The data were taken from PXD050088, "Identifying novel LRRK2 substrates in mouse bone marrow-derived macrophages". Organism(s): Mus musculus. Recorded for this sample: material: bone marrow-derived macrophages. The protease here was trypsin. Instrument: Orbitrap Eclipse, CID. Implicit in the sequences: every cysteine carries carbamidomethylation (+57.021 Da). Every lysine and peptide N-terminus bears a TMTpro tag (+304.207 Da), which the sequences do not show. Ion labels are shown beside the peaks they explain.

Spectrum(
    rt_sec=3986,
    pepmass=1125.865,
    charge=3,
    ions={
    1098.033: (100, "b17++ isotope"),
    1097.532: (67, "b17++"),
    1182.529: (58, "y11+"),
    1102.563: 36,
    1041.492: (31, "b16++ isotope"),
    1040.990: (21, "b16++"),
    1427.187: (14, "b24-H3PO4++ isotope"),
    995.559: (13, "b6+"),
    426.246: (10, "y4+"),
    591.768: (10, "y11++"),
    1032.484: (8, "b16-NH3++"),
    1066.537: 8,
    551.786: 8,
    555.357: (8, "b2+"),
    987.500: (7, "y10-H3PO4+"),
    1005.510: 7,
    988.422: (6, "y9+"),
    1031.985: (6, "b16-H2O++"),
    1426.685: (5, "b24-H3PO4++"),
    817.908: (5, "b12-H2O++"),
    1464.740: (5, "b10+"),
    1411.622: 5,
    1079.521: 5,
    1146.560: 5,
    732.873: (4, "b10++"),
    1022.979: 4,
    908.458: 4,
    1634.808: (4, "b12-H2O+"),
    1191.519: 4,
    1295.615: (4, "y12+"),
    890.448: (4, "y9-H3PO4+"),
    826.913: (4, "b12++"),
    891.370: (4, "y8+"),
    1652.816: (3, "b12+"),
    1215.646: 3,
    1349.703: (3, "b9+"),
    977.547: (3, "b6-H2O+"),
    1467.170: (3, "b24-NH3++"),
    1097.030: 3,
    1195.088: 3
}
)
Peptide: IHPQSQPQEDTSPESDIPPPPNSS[Phospho]PPGR (likely); or IHPQSQPQEDTSPESDIPPPPNS[Phospho]SPPGR (unlikely)
Protein: Neutrophil cytosol factor 2 (Ncf2, O70145); Residues: 301-328